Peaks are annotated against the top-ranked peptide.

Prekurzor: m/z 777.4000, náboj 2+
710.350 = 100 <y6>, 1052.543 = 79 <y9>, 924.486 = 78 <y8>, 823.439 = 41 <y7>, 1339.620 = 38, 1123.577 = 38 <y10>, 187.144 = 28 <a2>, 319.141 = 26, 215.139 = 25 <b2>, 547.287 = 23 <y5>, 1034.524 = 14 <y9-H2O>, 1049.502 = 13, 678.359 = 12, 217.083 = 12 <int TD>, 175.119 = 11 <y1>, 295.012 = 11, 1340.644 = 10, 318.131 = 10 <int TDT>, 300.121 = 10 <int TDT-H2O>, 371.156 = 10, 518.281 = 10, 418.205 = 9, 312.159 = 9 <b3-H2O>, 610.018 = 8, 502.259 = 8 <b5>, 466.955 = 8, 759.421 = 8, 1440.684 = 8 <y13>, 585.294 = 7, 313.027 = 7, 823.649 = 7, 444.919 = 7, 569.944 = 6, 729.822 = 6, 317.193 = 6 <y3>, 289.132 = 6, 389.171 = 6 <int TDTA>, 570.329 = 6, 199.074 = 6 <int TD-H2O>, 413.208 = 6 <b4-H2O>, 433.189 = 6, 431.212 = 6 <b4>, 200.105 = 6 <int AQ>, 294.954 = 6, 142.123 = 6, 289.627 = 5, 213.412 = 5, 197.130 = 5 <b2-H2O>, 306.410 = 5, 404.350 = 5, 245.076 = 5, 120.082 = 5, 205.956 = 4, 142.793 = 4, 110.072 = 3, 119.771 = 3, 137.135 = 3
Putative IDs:
* ITDTAQTIYETAAR (0.99)
Elemental formula: C66H108N18O25 | Calculated monoisotopic mass: 1552.7733 Da | Matched intensity: 66% | Backbone bonds with an ion: 10 of 13 | Protein: Autophagy-related protein 2 homolog B (ATG2B, Q96BY7) | Location: 2004-2017 | Measured neutral mass: 1552.785 Da

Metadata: Organism: Homo sapiens. How were the ions fragmented? By HCD.